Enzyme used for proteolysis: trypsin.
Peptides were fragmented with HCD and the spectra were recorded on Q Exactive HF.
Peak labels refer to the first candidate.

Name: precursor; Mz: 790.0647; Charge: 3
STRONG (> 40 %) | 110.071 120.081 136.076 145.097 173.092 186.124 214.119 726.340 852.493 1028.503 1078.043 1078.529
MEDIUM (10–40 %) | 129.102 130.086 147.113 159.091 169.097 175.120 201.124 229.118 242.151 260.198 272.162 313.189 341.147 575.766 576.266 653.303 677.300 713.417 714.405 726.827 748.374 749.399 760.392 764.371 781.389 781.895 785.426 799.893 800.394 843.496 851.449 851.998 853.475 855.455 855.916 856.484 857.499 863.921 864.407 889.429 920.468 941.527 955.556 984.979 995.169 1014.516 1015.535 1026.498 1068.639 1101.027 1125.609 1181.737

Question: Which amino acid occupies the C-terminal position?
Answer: Arginine (R)

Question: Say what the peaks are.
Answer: 186.12 -> a2, 214.12 -> b2, 1028.50 -> y18++, 1078.04 -> y19++, 110.07 -> imm H, 175.12 -> y1, 920.47 -> y16++, 800.39 -> y14++ 13C, 313.19 -> b3, 1026.50 -> y8, 764.37 -> y13++, 889.43 -> y7, 799.89 -> y14++, 984.98 -> y17++, 760.39 -> y6, 863.92 -> y15++

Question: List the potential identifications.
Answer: {"NVVSELQATAESLHEEQSQLR": "99%"}